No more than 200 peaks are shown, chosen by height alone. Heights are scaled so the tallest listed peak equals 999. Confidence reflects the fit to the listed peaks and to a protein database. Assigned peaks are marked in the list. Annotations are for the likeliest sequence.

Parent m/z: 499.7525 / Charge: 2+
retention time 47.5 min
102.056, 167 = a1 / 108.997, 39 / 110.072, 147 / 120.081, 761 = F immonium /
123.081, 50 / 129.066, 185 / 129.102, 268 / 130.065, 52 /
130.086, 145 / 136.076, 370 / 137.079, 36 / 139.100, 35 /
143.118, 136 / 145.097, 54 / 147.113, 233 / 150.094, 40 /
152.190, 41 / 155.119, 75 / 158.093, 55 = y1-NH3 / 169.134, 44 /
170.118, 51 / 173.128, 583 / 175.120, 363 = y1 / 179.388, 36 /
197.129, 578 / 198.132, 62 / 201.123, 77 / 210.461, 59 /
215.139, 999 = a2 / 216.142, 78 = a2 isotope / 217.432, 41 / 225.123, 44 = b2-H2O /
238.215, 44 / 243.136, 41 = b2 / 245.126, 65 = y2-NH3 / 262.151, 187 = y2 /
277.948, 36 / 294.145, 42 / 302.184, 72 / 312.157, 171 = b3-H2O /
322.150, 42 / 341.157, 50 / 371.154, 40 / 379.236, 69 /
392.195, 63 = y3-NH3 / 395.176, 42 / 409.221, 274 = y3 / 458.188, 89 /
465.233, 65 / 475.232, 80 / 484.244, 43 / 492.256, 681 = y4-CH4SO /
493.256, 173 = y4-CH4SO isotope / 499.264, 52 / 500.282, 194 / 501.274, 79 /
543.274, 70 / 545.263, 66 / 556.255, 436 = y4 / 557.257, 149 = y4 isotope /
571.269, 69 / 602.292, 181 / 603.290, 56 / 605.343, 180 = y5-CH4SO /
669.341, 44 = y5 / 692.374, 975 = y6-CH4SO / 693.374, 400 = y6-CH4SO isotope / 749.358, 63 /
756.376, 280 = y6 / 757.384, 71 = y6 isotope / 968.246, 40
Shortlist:
#1 EISIM(+15.99)FSR (very strong, 99%)
Error: +0.2 ppm; Matched intensity: 57%; Cleavages seen: 6 of 7; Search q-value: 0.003; From protein: ABC transporter domain-containing protein (PHATRDRAFT_44756, B7FVI8); Position in protein: 352-359; Organism: Phaeodactylum tricornutum

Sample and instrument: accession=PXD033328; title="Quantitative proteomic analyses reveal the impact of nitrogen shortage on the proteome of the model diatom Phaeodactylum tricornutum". The sample analysed here came from Phaeodactylum tricornutum. 20 µg protein stacked in NuPAGE gel, in-gel trypsin digestion, tip-based strong cation exchange into 4 fractions, C18 desalting; nanoLC (Reprosil C18, 140 min gradient) on Q Exactive HF, data-dependent MS/MS. Recorded for this sample: strain: Pt1 CCMP2561; material: cells; time: 7 days. Peptides were produced with trypsin as the protease. MS2 spectra: HCD, acquired on Q Exactive HF.